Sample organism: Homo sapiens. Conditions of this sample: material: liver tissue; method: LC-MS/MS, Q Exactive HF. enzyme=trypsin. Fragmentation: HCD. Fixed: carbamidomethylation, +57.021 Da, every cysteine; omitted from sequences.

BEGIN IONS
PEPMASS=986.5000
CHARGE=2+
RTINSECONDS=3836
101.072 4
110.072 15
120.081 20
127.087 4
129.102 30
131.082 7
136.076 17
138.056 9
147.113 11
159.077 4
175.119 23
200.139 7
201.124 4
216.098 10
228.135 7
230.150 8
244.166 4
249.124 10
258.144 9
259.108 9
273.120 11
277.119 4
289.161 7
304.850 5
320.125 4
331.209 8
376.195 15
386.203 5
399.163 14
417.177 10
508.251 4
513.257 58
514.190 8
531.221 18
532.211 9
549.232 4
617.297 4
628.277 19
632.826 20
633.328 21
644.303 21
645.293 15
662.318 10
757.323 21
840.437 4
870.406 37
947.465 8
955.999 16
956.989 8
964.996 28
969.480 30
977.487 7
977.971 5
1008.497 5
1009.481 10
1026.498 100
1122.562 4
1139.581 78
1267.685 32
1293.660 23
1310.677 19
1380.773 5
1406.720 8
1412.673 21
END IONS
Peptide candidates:
- EFGTNIK(+43.01)LGVIEDHSNR, 0.99
Mods: carbamylation on K7; Elemental formula: C84H134N26O29; Theoretical neutral mass: 1970.9810 Da; Mass error: +2.3 ppm; Share of listed intensity explained: 67%
Fragment annotation:
y9	1026.50
y10	1139.58
y4	513.26
y7	870.41
y8	969.48
y1	175.12
y11-NH3	1293.66
y6	757.32
b6-H2O	644.30
imm. F	120.08
y5	628.28
y11	1310.68
b5-H2O	531.22
b6-NH3	645.29
imm. H	110.07
y3	376.20
GTN internal	273.12
b6	662.32
b4-H2O	417.18
y9-NH3	1009.48
a2	249.12
TN internal	216.10
b5-NH3	532.21
b2-H2O	259.11
y2	289.16
NI internal	228.14
prec-H2O++	977.49
NI-CO internal	200.14
GT-CO internal	131.08
y9-H2O	1008.50
GTNI internal	386.20
b2	277.12
y10-NH3	1122.56
GT internal	159.08
b5	549.23